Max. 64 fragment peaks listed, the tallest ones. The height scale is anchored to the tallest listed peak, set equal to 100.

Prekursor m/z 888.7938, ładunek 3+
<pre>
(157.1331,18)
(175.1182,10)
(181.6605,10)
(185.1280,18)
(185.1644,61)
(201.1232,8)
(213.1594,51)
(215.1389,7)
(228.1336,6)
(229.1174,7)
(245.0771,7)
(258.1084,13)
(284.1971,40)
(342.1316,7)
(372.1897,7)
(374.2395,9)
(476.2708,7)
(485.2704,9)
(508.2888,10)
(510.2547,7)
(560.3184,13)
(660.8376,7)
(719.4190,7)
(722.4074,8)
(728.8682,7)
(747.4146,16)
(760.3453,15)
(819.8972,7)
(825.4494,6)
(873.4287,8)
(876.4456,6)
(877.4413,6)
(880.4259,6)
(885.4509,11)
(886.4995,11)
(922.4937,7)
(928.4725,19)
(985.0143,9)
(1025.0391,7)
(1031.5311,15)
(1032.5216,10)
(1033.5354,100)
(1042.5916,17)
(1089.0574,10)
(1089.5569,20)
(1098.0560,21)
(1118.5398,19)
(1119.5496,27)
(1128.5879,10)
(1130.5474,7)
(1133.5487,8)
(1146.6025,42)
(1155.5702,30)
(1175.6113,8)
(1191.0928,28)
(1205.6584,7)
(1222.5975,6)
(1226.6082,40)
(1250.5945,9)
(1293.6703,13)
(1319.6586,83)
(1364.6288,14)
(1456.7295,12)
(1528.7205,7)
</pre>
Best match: VLAADEPLSLQAHPSAEQAVEGYLR (0.99)
Mass error: +1.5 ppm | Matched intensity: 64% | Backbone bonds with an ion: 12 of 24 | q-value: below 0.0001 | Precursor neutral mass: 2663.360 Da
Labelled peaks: LA-CO internal (157.1331), y1 (175.1182), LA internal (185.1280), a2 (185.1644), LS internal (201.1232), b2 (213.1594), VE internal (229.1174), DE internal (245.0771), EQ internal (258.1084), b3 (284.1971), DEP internal (342.1316), y4 (508.2888), y13++ (728.8682), y15-NH3++ (819.8972), y16-NH3++ (876.4456), y17++ (928.4725), y18++ (985.0143), y19++ (1033.5354), y20-H2O++ (1089.0574), y20-NH3++ (1089.5569), y20++ (1098.0560), y10-NH3 (1118.5398), y21++ (1155.5702), y22++ (1191.0928), y11 (1222.5975), y23++ (1226.6082), y12 (1319.6586), y13 (1456.7295)

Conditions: Sample origin: Mycobacterium tuberculosis H37Rv. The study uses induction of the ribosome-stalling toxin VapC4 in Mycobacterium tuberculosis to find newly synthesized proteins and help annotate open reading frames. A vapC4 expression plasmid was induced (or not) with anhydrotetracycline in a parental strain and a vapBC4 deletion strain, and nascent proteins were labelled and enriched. Cleavage enzyme: trypsin. Instrument | Orbitrap Eclipse.